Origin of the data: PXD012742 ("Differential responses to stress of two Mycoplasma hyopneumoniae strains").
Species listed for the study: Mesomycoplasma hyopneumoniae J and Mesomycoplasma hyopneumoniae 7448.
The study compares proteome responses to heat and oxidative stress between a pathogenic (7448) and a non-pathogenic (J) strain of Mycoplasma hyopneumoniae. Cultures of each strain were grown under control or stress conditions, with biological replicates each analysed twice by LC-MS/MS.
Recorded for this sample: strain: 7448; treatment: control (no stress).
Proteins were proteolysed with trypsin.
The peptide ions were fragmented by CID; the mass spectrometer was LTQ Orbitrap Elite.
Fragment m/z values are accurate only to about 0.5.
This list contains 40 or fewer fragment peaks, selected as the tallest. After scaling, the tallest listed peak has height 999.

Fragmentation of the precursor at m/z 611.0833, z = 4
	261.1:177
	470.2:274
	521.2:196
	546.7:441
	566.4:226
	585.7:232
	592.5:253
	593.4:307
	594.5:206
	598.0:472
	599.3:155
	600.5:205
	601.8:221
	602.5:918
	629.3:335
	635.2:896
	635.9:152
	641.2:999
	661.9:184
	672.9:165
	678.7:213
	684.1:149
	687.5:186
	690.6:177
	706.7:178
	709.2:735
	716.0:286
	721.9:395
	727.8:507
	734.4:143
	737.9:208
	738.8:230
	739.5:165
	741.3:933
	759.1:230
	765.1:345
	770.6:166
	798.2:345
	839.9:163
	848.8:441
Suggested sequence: MEFLPQTNTNQAIIKHFPLAK
Match confidence: 0.90
Modified residues: none | Elemental formula: C112H177N29O30S | Share of listed intensity explained: 29% | Backbone bonds with an ion: 6 of 20 | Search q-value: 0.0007 | From protein: DUF1410 domain-containing protein (MHJ_0445, Q4A9P0) | Residues: 1906-1926 | Measured neutral mass: 2440.304 Da | Residues the ladder does not order: M1-E2, F3-L4, P5-Q6, N10-K21
Assignments:
  690.6 y_12^2+
  741.3 y_13^2+
  798.2 y_14^2+
  848.8 y_15^2+
  641.2 y_17^3+
  727.8 y_19^3+
  261.1 b_2
  521.2 b_4